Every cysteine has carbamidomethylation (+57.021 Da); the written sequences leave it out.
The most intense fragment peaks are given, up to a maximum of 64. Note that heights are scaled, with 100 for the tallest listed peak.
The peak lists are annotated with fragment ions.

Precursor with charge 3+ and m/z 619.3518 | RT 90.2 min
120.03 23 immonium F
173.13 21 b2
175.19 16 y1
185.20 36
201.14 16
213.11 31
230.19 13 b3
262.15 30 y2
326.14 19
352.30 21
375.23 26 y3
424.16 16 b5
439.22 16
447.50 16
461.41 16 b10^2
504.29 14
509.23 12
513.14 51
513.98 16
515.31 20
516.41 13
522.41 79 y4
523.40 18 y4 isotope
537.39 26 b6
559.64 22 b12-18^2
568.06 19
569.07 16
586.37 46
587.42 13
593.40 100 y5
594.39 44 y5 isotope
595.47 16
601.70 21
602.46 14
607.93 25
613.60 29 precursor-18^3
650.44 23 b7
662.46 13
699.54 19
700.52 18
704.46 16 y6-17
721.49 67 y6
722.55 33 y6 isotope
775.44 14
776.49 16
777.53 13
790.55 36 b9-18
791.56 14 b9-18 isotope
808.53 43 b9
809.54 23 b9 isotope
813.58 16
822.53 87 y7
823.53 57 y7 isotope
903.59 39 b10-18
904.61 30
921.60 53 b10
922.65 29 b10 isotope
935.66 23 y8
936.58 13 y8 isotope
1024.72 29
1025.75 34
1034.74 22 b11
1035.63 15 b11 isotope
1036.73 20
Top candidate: ATGGHLLGTLLTQAFLSR - confident
Monoisotopic mass: 1855.0316 Da | Bonds covered: 14 of 17 | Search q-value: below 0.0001 | From protein: Uncharacterized protein (TGME49_284620, S8FB83) | Measured neutral mass: 1855.034 Da

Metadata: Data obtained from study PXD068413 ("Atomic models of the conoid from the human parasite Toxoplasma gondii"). Origin (species): Toxoplasma gondii. The peptides come from proteins digested with trypsin. Data were collected on Orbitrap Eclipse. Fragment m/z values are accurate only to about 0.5.